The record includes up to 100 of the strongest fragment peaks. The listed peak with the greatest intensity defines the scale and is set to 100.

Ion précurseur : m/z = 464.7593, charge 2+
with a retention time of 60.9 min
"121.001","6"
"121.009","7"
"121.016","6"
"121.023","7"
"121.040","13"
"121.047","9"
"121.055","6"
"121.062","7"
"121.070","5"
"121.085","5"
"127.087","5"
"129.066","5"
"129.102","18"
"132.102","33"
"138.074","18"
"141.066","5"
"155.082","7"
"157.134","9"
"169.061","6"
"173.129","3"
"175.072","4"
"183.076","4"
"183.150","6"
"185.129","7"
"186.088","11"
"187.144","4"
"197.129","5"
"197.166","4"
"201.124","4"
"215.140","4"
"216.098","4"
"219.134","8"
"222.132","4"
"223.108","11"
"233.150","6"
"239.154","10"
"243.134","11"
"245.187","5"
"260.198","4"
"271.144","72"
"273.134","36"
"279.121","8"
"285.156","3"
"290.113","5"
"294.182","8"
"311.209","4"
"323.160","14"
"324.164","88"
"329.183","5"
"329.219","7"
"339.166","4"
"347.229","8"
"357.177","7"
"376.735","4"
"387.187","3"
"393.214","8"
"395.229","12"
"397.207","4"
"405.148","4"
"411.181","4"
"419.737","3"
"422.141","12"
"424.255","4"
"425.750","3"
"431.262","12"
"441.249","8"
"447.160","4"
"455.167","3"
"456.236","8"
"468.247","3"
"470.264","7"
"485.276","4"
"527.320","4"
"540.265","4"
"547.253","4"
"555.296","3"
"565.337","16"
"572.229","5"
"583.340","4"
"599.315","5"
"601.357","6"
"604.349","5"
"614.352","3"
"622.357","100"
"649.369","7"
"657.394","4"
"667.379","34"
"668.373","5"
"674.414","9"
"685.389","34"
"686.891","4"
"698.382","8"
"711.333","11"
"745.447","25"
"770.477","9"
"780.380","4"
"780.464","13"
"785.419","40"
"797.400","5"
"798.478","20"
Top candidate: QAAGINLEI
Confidence: 70%
Alternative assignments: QVVNVQEL (prob. 10%); AQAGINLEI (prob. 5%)
Observed mass: 927.504 Da
Peak identities for the leading candidate: 132.102 -> y1, 183.076 -> b2-NH3, 243.134 -> y2-H2O, 271.144 -> b3, 441.249 -> b5, 456.236 -> precursor-NH3++, 470.264 -> y4-H2O, 555.296 -> b6, 583.340 -> y5-H2O, 601.357 -> y5, 668.373 -> b7, 780.380 -> b8-NH3, 797.400 -> b8

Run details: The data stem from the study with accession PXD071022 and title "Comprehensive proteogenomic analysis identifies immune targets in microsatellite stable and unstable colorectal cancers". Sample from Homo sapiens. Conditions of this sample: material: primary tumor tissue (colon); clinical group: gastrointestinal stromal tumor; extract: HLA class I peptides (W6/32 immunoprecipitation). The workflow contained no protease digestion step. Recorded on Orbitrap Ascend.